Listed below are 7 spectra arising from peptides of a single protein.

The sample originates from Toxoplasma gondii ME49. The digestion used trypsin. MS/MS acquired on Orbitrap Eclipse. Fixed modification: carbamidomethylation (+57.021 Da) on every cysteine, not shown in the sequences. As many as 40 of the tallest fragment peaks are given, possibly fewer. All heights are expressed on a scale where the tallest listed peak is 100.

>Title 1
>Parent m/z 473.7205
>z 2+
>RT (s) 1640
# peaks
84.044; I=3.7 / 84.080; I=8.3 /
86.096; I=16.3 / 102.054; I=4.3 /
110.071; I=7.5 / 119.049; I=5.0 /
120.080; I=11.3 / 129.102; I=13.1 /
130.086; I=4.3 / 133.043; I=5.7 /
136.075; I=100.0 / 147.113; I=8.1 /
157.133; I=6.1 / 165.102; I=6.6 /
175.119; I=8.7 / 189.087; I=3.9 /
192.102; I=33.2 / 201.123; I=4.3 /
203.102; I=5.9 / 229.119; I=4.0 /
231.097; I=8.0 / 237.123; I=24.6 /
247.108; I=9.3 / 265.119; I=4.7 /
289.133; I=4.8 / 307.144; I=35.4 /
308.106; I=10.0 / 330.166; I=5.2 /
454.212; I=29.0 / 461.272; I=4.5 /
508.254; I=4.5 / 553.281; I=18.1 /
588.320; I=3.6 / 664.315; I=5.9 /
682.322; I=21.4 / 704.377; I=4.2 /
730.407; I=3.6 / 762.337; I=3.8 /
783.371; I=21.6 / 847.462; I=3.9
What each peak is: y1 +K at 147.113 | y2 +C at 307.144 | y3 +F at 454.212 | y4 +V at 553.281 | y5 +E at 682.322 | y6 +T at 783.371 | b2 +YT at 265.119 | y1-H2O at 129.102 | y1-NH3 at 130.086 | y2-H2O at 289.133 | y5-H2O at 664.315 | b2-H2O at 247.108 | a2 at 237.123 | int(EV-CO) at 201.123 | int(TE-CO) at 203.102 | int(EV) at 229.119 | int(TE) at 231.097 | int(FC) at 308.106 | int(TEV) at 330.166 | imm E-H2O at 84.044 | imm K-NH3 at 84.080 | imm E at 102.054 | imm F at 120.080 | imm C(cam) at 133.043 | imm Y at 136.075
Assignment: YTEVFCK (confidence 99%)

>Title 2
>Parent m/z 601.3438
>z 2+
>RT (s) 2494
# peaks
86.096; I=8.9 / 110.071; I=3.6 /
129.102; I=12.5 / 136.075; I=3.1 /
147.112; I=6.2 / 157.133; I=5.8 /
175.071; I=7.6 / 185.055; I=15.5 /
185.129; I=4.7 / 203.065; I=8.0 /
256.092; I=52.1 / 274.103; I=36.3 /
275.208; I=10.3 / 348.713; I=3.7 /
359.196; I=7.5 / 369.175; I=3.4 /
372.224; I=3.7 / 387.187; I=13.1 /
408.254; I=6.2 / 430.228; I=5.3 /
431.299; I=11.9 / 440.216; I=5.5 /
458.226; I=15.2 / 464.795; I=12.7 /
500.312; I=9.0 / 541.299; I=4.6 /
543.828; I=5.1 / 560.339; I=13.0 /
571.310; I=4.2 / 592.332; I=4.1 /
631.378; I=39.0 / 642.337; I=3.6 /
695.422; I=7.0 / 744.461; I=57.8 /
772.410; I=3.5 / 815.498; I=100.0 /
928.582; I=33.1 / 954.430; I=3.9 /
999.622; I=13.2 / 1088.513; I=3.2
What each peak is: y1 +K at 147.112 | y2 +K at 275.208 | y4 +GV at 431.299 | y5 +E at 560.339 | y6 +A at 631.378 | y7 +L at 744.461 | y8 +A at 815.498 | y8 2+ at 408.254 | y9 +L at 928.582 | y9 2+ at 464.795 | y10 +A at 999.622 | y10 2+ at 500.312 | y11 2+ +S at 543.828 | b2 +DS at 203.065 | b3 +A at 274.103 | b4 +L at 387.187 | b5 +A at 458.226 | b6 +L at 571.310 | b7 +A at 642.337 | y1-H2O at 129.102 | b2-H2O at 185.055 | b3-H2O at 256.092 | b4-H2O at 369.175 | b5-H2O at 440.216 | a2 at 175.071 | a5 at 430.228 | p-H2O 2+ at 592.332 | int(AL-CO) at 157.133 | int(AL) at 185.129 | imm L/I at 86.096
Assignment: DSALALAEGVKK (confidence 99%)

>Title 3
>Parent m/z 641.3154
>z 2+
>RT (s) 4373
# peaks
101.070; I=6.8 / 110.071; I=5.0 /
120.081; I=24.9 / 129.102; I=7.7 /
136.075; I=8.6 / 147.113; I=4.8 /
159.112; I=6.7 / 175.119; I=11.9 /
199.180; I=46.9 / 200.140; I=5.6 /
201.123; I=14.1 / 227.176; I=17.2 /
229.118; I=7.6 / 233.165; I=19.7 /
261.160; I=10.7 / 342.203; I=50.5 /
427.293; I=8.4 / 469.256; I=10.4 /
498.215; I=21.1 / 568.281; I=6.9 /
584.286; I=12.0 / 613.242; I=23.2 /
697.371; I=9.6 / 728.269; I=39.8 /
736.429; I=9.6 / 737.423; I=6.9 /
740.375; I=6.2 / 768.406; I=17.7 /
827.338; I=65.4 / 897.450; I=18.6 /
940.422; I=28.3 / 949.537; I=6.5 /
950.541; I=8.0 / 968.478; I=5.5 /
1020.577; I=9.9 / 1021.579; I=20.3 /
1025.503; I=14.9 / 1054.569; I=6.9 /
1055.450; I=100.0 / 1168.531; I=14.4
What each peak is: y1 +R at 175.119 | y3 +YC at 498.215 | y4 +D at 613.242 | y5 +D at 728.269 | y6 +V at 827.338 | y7 +I at 940.422 | y8 +D at 1055.450 | y9 +L at 1168.531 | b2 +LL at 227.176 | b3 +D at 342.203 | a2 at 199.180 | int(LD-CO) at 201.123 | int(LD) at 229.118 | imm Y at 136.075
Assignment: LLDIVDDYCR (confidence 90%)

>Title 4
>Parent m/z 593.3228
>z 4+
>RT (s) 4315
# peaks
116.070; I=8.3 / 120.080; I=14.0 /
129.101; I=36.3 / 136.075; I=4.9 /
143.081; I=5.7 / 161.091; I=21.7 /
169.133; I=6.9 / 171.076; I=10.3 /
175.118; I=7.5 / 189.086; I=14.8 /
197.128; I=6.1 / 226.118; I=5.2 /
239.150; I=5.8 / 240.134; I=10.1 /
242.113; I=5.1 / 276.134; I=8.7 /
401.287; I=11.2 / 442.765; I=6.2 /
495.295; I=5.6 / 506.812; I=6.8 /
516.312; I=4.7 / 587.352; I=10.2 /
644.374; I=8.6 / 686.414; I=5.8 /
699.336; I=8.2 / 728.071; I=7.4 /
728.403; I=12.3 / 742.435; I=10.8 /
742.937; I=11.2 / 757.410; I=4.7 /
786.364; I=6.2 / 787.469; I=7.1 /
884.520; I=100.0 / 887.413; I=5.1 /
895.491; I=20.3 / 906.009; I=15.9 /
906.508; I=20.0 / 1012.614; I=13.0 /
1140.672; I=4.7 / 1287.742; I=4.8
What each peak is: y1 +R at 175.118 | y3 +LL at 401.287 | y4 +D at 516.312 | y5 +A at 587.352 | y6 +V at 686.414 | y7 +T at 787.469 | y8 +P at 884.520 | y8 2+ at 442.765 | y9 +K at 1012.614 | y9 2+ at 506.812 | y10 +Q at 1140.672 | y11 +F at 1287.742 | y11 2+ at 644.374 | y13 2+ +PV at 742.435 | y13 3+ at 495.295 | y16 2+ +PET at 906.009 | y20 3+ at 728.071 | b2 +TS at 189.086 | b8 at 786.364 | b9 +T at 887.413 | b2-H2O at 171.076 | b3-H2O at 242.113 | a2 at 161.091 | int(PV-CO) at 169.133 | int(PV) at 197.128 | int(FQ) at 276.134 | imm F at 120.080 | y20 3+ 13C at 728.403 | y13 2+ 13C at 742.937 | y16 2+ 13C at 906.508
Assignment: TSAGDKPETPVFQKPTVADLLR (confidence 99%)

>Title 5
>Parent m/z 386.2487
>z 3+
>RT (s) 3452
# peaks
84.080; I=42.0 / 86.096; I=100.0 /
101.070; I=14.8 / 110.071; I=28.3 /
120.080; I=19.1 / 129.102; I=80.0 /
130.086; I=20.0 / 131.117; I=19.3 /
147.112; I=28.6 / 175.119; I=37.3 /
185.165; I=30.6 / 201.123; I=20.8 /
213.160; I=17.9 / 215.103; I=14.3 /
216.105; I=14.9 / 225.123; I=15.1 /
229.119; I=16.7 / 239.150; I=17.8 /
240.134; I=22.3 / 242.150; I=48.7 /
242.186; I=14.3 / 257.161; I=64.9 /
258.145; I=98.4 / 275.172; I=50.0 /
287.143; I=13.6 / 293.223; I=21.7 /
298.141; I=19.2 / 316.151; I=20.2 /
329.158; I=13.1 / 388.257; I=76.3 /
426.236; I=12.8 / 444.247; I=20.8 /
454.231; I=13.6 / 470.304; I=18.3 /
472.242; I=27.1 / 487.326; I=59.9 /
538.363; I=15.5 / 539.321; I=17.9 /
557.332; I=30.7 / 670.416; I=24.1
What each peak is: y1 +K at 147.112 | y2 +Q at 275.172 | y3 +I at 388.257 | y4 +V at 487.326 | b2 +LK at 242.186 | b4 +LD at 470.304 | b5 +S at 557.332 | b6 +L at 670.416 | y1-H2O at 129.102 | y1-NH3 at 130.086 | y2-H2O at 257.161 | y2-NH3 at 258.145 | b5-H2O at 539.321 | int(LV-CO) at 185.165 | int(SL) at 201.123 | int(LV) at 213.160 | int(LD) at 229.119 | int(IQ) at 242.150 | int(LDS-H2O) at 298.141 | int(LDS) at 316.151 | int(KLDS) at 444.247 | imm K-NH3 at 84.080 | imm L/I at 86.096 | imm Q at 101.070
Assignment: LKLDSLVIQK (confidence 99%)

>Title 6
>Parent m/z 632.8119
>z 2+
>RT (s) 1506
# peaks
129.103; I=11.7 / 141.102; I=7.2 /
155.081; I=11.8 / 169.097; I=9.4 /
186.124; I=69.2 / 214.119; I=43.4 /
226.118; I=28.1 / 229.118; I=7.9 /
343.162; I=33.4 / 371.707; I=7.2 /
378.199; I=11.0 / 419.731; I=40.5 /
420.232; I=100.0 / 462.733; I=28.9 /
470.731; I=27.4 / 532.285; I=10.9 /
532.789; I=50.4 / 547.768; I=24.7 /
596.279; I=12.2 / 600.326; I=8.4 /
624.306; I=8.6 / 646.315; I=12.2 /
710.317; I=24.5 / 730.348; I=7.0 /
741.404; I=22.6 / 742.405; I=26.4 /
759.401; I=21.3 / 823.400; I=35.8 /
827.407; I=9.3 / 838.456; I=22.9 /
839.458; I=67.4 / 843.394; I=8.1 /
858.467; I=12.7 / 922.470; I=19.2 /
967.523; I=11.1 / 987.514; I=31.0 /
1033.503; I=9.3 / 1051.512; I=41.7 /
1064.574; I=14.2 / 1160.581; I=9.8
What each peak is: y4 at 378.199 | y6 +AM(ox) at 596.279 | y7 +N at 710.317 | y8 +L at 823.400 | y9 +V at 922.470 | y10 +E at 1051.512 | b2 +NV at 214.119 | b3 +E at 343.162 | y1-H2O at 129.103 | y7-CH4SO at 646.315 | y8-CH4SO at 759.401 | y9-CH4SO at 858.467 | y10-CH4SO at 987.514 | y10-H2O at 1033.503 | a2 at 186.124 | p-NH3 2+ at 624.306
Assignment: NVEVLNAM(ox)SGSK (confidence 99%)

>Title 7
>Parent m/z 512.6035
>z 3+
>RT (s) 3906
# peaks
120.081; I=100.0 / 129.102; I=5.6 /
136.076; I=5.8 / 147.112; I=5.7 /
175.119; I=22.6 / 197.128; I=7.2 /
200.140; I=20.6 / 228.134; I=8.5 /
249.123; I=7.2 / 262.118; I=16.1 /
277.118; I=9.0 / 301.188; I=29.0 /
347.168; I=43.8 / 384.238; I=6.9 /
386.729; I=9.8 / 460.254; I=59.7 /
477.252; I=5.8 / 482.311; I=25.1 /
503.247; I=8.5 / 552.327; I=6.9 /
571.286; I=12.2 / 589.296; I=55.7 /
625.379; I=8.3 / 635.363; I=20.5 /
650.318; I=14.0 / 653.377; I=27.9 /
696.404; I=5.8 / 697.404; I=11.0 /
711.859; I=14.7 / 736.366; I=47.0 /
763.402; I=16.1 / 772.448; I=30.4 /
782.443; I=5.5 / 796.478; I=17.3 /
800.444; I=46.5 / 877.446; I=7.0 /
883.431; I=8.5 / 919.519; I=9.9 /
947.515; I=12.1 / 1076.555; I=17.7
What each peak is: y1 +R at 175.119 | y3 +GD at 347.168 | y4 +L at 460.254 | y5 +E at 589.296 | y6 +F at 736.366 | y7 +F at 883.431 | y12 2+ at 711.859 | b2 +LN at 228.134 | b3 +R at 384.238 | b5 +PA at 552.327 | b6 +T at 653.377 | b7 +F at 800.444 | b8 +F at 947.515 | b9 +E at 1076.555 | y5-H2O at 571.286 | b6-H2O at 635.363 | b7-H2O at 782.443 | a2 at 200.140 | a6 at 625.379 | a7 at 772.448 | a8 at 919.519 | int(TF) at 249.123 | int(FE) at 277.118 | imm F at 120.081
Assignment: LNRPATFFELGDR (confidence 99%)

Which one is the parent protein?
SWI2/SNF2 ISWI-like (AT hook) (TGME49_273870, S8F5C2).